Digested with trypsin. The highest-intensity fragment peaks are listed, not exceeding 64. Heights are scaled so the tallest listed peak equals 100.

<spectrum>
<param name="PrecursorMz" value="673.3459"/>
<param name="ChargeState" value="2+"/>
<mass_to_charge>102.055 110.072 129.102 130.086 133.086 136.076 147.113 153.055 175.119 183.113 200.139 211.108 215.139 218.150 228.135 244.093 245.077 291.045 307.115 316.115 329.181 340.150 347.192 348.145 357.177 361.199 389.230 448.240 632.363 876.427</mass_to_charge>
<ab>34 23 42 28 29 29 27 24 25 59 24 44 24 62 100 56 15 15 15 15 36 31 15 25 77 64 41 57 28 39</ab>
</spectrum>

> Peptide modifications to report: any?
Yes, the peptide has deamidation on Q10.

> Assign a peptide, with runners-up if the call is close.
LNEIEDALTQ[+0.9840]AK 99%

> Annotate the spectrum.
228.135 -> b2, 357.177 -> b3, 218.150 -> y2, 448.240 -> y4, 244.093 -> int NE, 211.108 -> b2-NH3, 129.102 -> y1-H2O, 876.427 -> y8, 329.181 -> a3, 102.055 -> immonium E, 340.150 -> b3-NH3, 632.363 -> y6, 130.086 -> y1-NH3, 147.113 -> y1, 215.139 -> int LT, 200.139 -> a2, 245.077 -> int ED, 316.115 -> int EDA, 347.192 -> y3